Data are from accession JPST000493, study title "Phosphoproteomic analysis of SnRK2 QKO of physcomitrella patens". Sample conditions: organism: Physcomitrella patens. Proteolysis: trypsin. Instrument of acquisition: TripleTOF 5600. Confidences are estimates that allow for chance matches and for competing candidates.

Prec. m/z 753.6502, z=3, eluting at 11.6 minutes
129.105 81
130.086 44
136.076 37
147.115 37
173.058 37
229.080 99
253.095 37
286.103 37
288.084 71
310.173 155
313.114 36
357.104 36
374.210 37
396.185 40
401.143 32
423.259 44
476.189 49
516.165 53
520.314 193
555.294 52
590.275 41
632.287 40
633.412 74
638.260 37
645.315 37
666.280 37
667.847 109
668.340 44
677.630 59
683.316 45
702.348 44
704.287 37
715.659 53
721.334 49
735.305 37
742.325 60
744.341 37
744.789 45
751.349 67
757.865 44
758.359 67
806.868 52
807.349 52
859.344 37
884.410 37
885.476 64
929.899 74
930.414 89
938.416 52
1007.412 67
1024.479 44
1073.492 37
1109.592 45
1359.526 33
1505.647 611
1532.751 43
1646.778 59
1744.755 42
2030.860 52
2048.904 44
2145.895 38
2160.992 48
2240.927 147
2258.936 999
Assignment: (ac)-ADGDNNES(ph)PQSHHDLPLYK, firm
Mods: acetylation on the N-terminus and phosphorylation on S8
Error: +0.5 ppm
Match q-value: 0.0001
Precursor neutral mass: 2257.929 Da
Order not fixed by the main ion series: N6-E7, P9-Q10, S11-H12, H13-L15
Matched peaks: y1-17 130.09, imm. Y 136.08, y1 147.12, b2 229.08, b3 286.10, int. DGD 288.08, y2 310.17, int. PLY 374.21, int. GDNN 401.14, y3 423.26, y4 520.31, y9^2 555.29, y11^2 667.85, y12-98^2 702.35, y12-18^2 742.33, y12^2 751.35, y13-18^2 806.87, y13-17^2 807.35, y7 885.48, y15^2 929.90, y16-98^2 938.42, y17-17^2 1007.41, y18-98^2 1024.48, y9 1109.59, y13-98 1532.75, y14-98 1646.78, y14 1744.76, y17 2030.86, y18 2145.90, parent 2258.94